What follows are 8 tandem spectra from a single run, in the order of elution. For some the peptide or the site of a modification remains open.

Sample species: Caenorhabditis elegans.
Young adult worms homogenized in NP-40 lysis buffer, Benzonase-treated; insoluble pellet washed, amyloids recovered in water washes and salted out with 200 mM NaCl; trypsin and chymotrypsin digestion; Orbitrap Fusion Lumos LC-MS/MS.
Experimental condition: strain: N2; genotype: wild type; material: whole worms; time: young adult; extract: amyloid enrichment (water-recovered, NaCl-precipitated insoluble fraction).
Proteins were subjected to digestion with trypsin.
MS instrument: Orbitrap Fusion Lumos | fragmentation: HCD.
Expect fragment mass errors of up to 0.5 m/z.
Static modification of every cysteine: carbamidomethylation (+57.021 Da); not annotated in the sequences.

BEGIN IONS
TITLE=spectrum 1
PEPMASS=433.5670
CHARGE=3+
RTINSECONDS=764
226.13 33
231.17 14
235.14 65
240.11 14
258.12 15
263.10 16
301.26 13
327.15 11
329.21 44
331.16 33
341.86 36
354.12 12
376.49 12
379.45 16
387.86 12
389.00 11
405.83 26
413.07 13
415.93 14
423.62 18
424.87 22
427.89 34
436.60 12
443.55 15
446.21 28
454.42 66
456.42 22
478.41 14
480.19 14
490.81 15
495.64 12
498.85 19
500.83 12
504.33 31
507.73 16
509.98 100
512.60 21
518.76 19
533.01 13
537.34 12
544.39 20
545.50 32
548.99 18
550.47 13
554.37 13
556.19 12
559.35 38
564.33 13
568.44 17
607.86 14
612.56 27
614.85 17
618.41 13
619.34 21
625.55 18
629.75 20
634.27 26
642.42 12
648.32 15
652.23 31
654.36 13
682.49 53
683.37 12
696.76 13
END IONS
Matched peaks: 331.16 [y3 +GVR] | 446.21 [y4 +D] | 545.50 [y5 +V] | 682.49 [y6 +H] | 341.86 [y6²⁺] | 405.83 [y7²⁺ +K] | 454.42 [y8²⁺ +P] | 568.44 [y10²⁺ +VE] | 263.10 [b2 +YV] | 235.14 [a2] | 683.37 [y6 13C]
Possible sequences:
1) YVEPKHVDGVR (98%)
Residues whose order the peaks leave open: G9-R11

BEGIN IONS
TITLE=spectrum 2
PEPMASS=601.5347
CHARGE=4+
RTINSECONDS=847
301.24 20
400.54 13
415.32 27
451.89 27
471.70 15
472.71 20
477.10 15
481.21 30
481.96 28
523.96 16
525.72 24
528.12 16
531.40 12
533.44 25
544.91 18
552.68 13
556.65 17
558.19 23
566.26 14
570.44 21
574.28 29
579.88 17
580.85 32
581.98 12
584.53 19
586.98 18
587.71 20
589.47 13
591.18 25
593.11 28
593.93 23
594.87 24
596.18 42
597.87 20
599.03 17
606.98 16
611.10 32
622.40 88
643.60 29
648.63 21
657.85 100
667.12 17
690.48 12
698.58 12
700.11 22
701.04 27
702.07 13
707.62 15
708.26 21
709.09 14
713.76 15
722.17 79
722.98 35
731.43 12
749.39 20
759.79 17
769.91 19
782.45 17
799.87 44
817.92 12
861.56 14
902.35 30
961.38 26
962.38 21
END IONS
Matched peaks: -
Possible sequences: no reliable match

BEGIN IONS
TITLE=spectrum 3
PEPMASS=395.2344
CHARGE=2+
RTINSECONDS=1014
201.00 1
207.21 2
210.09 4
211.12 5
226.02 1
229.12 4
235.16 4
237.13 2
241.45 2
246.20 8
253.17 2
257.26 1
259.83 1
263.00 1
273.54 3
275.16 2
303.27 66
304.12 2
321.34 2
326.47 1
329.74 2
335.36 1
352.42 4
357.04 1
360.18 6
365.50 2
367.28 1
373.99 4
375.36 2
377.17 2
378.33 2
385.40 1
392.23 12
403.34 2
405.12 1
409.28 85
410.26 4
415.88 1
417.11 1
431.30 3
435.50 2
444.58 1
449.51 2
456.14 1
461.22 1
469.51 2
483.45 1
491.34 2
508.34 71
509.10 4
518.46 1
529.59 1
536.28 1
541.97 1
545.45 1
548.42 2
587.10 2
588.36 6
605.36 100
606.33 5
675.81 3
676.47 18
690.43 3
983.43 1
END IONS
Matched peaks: 246.20 [y2 +AR] | 409.28 [y3 +Y] | 508.34 [y4 +V] | 605.36 [y5 +P] | 303.27 [y5²⁺] | 676.47 [y6 +A] | 229.12 [y2-NH3] | 392.23 [y3-NH3] | 588.36 [y5-NH3] | 410.26 [y3 13C] | 606.33 [y5 13C]
Possible sequences:
1) IAPVYAR (95%)
Residues whose order the peaks leave open: A6-R7

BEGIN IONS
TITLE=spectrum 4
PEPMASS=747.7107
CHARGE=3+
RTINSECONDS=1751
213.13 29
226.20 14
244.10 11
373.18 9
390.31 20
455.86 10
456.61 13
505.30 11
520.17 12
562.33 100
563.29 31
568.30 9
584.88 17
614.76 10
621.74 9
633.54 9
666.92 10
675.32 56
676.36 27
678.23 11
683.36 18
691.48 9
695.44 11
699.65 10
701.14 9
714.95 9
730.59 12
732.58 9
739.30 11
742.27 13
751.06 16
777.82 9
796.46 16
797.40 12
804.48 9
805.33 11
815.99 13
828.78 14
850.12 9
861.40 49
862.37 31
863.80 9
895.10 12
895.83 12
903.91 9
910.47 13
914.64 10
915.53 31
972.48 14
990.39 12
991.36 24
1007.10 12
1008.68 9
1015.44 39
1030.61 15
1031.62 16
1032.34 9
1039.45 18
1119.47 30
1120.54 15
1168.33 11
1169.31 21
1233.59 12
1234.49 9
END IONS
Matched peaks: 390.31 [y3 +QSR] | 562.33 [y5 +GD] | 675.32 [y6 +I] | 861.40 [y7 +W] | 1119.47 [y9 +EE] | 1015.44 [y17²⁺] | 213.13 [b2 +VI] | 1008.68 [b9] | 244.10 [y2-H2O] | 373.18 [y3-NH3] | 972.48 [y8-H2O] | 990.39 [y8 or b17²⁺] | 1233.59 [y10 or b11-H2O] | 563.29 [y5 13C] | 676.36 [y6 13C] | 862.37 [y7 13C] | 1120.54 [y9 13C]
Possible sequences:
1) VIPKINDDINEEWIGDQSR (99%)
Residues whose order the peaks leave open: V1-I2, P3-I9, G15-D16, Q17-R19

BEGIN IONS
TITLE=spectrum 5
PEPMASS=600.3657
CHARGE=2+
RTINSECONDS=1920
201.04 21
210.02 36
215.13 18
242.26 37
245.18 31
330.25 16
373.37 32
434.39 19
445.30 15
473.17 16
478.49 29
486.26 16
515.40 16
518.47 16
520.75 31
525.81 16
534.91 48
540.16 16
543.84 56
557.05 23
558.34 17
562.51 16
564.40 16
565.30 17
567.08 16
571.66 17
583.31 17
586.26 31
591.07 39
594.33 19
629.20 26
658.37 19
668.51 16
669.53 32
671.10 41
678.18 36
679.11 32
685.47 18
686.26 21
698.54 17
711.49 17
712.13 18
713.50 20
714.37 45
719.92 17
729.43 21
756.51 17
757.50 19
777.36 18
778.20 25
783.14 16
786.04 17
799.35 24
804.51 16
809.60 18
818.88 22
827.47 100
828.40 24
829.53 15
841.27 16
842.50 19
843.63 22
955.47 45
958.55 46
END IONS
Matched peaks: 245.18 [y2 +LI] | 829.53 [y7] | 958.55 [y8 +E] | 543.84 [y9²⁺ +K] | 242.26 [b2 +IK] | 486.26 [b4 +ED] | 842.50 [b7 +VEK] | 955.47 [b8 +L] | 534.91 [b9²⁺ or y9-H2O²⁺] | 714.37 [b6 or y6] | 591.07 [p-H2O²⁺]
Possible sequences:
1) IKEDVEKLLI (95%)
Residues whose order the peaks leave open: V5-K7

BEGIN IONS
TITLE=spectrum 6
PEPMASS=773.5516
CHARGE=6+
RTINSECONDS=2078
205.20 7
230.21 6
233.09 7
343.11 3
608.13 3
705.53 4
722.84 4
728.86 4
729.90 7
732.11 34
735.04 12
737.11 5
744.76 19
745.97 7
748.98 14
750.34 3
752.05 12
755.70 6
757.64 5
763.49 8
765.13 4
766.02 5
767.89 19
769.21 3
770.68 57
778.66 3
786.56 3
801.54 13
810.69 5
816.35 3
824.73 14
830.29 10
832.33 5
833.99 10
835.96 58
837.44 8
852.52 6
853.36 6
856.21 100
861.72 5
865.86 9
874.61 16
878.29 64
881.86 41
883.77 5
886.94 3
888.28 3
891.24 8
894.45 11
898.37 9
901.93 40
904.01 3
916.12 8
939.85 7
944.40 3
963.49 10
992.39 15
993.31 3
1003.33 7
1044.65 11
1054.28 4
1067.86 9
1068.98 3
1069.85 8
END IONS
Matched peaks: -
Possible sequences: not identified

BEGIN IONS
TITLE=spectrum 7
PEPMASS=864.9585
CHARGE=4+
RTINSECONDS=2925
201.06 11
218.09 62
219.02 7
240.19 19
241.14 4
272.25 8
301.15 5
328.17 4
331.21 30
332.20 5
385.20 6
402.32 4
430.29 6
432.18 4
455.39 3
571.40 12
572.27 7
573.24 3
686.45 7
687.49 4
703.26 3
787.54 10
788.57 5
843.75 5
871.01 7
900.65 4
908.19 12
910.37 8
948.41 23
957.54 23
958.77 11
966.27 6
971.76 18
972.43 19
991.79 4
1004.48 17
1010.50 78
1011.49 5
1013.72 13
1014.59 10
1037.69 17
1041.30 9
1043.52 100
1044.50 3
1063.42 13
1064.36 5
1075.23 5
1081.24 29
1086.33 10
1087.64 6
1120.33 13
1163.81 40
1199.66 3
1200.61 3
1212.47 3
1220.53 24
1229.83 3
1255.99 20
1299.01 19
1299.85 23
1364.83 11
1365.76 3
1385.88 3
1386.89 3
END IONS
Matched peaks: 272.25 [y2 +PR] | 385.20 [y3 +L] | 571.40 [y5 +SV] | 686.45 [y6 +D] | 787.54 [y7 +T] | 900.65 [y8 +L] | 957.54 [y9 +G] | 1199.66 [y11 +IE] | 1385.88 [y13 +GE] | 843.75 [y16²⁺ +KGD] | 1013.72 [y19²⁺ +IVK] | 1063.42 [y20²⁺ +V] | 1299.01 [y25²⁺] | 971.76 [y28³⁺ +ANM] | 218.09 [b2 +GC] | 331.21 [b3 +I] | 430.29 [b4 +V] | 948.41 [b9] | 201.06 [b2-NH3] | 687.49 [y6 13C] | 788.57 [y7 13C] | 1200.61 [y11 13C]
Possible sequences:
1) GCIVDANMSALSLVIVKKGDGEIEGLTDSVLPR (99%)
Residues whose order the peaks leave open: G1-C2, A6-M8, A10-L13, I15-K17, K18-D20, G21-E22, I23-E24, S29-V30, P32-R33

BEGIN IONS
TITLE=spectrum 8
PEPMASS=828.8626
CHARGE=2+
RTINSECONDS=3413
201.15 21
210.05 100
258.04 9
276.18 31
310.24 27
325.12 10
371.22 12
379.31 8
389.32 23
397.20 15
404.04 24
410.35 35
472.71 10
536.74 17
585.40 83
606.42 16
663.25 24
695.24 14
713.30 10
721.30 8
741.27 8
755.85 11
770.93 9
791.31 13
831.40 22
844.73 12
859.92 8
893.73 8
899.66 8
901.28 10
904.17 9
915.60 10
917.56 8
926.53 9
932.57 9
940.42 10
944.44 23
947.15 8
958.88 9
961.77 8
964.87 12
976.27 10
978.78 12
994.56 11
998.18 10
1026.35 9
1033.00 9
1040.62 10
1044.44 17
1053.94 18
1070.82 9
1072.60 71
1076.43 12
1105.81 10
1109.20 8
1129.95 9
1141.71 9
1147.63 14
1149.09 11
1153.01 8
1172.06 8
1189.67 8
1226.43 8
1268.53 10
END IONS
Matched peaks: -
Possible sequences: unassigned